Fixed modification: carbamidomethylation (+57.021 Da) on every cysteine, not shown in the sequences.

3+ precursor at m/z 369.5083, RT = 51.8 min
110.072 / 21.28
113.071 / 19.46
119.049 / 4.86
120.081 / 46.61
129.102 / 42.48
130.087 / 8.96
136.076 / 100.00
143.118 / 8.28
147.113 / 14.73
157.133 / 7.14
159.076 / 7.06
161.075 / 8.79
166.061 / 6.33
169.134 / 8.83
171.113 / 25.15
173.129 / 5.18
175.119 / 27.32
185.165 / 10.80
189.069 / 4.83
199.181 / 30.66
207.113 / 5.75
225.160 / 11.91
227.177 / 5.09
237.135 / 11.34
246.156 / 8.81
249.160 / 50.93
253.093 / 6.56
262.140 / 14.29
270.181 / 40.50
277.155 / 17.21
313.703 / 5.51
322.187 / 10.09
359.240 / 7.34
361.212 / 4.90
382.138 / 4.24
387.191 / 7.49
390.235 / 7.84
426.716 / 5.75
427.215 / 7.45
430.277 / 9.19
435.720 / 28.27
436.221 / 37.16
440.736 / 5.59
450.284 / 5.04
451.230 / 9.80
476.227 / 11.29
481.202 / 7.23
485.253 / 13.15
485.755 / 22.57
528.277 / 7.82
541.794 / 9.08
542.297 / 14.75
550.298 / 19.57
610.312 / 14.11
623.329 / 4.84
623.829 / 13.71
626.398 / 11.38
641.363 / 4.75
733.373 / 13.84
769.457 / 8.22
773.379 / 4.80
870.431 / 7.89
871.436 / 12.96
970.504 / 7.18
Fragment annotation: Y immonium 136.076, F immonium 120.081, y(1) 175.119, y(4) 610.312, y(5)++ 387.191, y(3) 450.284, y(5) 773.379
Proposed sequence: FDAYCFKR [99%]
Calculated mass: 1105.5015 Da
Matched intensity: 22%
Protein: Versican (Vcan, Q8BS97)
Residues: 341-348
Residues whose order the peaks leave open: F1-A3, F6-K7

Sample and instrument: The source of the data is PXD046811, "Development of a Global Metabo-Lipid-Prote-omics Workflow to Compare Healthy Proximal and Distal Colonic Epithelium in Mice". The sample is from Mus musculus. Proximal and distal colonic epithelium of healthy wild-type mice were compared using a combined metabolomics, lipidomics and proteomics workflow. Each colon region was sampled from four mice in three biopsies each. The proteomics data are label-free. Enzyme used for proteolysis: trypsin. The peptide ions were fragmented by HCD; the mass spectrometer was Q Exactive HF-X.